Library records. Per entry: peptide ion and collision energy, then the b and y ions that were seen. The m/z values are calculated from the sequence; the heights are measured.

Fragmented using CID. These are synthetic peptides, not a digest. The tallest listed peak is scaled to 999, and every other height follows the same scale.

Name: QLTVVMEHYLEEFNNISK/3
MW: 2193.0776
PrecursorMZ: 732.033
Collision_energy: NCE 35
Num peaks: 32
234.145 80 y2
242.150 20 b2
343.198 20 b3
347.229 30 y3
361.695 20 y6++
426.217 70 y7++
461.272 360 y4
490.738 30 y8++
541.334 20 b5
547.280 10 y9++
551.273 30 b9++
575.315 180 y5
607.816 40 b10++
628.812 60 y10++
672.375 100 b6
697.341 140 y11++
722.383 270 y6
761.862 120 y12++
801.417 80 b7
810.392 20 b13++
827.383 739 y13++
851.426 270 y7
876.917 939 y14++
924.435 20 b15++
926.451 190 y15++
976.975 999 y16++
980.468 440 y8
1024.493 30 b17++
1033.517 30 y17++
1093.552 190 y9
1101.540 10 b9
1256.616 80 y10

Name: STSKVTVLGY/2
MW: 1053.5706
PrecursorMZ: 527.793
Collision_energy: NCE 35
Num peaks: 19
182.081 250 y1
189.087 70 b2
239.103 579 y2
352.187 360 y3
404.214 40 b4
408.745 30 b8++
433.753 10 y8++
437.256 100 b9++
451.255 180 y4
484.277 10 y9++
503.282 150 b5
552.303 120 y5
604.330 210 b6
651.371 60 y6
703.398 509 b7
779.466 40 y7
816.483 999 b8
866.498 380 y8
873.504 440 b9

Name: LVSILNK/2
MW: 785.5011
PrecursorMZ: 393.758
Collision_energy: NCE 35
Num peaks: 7
213.160 310 b2
261.156 10 y2
300.192 20 b3
374.240 30 y3
487.324 20 y4
574.356 999 y5
673.424 30 y6